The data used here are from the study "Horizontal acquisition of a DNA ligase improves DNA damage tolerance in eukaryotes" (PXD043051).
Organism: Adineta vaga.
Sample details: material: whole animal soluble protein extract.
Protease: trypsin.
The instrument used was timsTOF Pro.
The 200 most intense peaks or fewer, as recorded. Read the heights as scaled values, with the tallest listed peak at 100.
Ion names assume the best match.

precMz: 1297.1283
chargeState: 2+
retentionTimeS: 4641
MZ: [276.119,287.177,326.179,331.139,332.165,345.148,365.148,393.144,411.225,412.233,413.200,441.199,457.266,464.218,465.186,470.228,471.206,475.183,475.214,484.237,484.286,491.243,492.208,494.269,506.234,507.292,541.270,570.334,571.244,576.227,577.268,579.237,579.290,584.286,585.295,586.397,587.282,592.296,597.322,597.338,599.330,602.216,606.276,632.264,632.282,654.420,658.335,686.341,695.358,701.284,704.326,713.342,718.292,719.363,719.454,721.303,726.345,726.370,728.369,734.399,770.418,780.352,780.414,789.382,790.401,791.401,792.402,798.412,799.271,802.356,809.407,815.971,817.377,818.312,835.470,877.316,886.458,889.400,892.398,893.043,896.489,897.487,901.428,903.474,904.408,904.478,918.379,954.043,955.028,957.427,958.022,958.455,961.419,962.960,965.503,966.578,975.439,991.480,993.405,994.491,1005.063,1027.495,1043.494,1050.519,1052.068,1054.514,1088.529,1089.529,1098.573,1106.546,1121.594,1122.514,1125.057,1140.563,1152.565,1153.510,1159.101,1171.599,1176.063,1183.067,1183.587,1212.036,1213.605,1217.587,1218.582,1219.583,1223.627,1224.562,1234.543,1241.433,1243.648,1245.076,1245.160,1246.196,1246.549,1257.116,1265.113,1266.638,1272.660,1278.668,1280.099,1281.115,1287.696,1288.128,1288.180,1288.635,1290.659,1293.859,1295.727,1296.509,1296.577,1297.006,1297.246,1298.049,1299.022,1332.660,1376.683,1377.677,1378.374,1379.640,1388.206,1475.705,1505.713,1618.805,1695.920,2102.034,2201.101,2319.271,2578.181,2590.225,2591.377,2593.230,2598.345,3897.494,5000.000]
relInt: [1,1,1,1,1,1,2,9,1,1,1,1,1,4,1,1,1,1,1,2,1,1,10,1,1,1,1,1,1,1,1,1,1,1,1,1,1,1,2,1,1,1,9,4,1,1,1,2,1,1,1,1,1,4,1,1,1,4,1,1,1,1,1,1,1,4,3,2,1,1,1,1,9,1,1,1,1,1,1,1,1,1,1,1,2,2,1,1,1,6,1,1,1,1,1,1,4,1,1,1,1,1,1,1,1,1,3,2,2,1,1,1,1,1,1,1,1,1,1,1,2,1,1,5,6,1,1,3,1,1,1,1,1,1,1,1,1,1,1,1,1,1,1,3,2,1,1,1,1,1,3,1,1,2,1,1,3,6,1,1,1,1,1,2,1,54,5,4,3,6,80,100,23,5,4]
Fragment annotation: y4 = 491.243, y5 +D = 606.276, y6 +I = 719.363, y7 +A = 790.401, y8 +I = 903.474, y9 +M[+15.9949] = 1050.519, y12 +PQT = 1376.683, y13 +E = 1505.713, y14 +L = 1618.805, y19 = 2102.034, y20 +V = 2201.101, b3 +DNY = 393.144, b4 +V = 492.208, b6 +PE = 718.292, b7 +V = 817.377, b8 +S = 904.408, b9 +A = 975.439, b10 +L = 1088.529, b11 +E = 1217.587, y8-NH3 = 886.458, y18-NH3^2 = 994.491, b4-NH3 = 475.183, b5-H2O = 571.244, b6-NH3 = 701.284, b9-H2O = 957.427, a3 = 365.148, a4 = 464.218, a7 = 789.382, parent-H2O^2 = 1288.128, parent = 2593.230, internal M[+15.9949]IA = 332.165, internal ALEP = 411.225, internal PEVSAL = 597.322, b10 13C = 1089.529, b11 13C = 1218.582, b11 13C2 = 1219.583, parent-H2O^2 13C = 1288.635, y12 13C = 1377.677
Sequence: DNYVPEVSALEPQTM[+15.9949]IAIDQDTK
Confidence in the match: 99%
Not ruled out: none found
Modifications: oxidation on M15 | Elemental formula: C111H177N27O42S | Monoisotopic mass: 2592.2265 Da | Precursor error: +6.0 ppm | Explained intensity: 50% | Bond coverage: 14 of 22 | Source protein: Small ribosomal subunit protein eS17 (EDS130_LOCUS29502, A0A815BZB1) | Residues: 82-104 | Observed mass: 2592.242 Da | Stretches of unproven order: D1-Y3, P5-E6, P12-T14, Q20-K23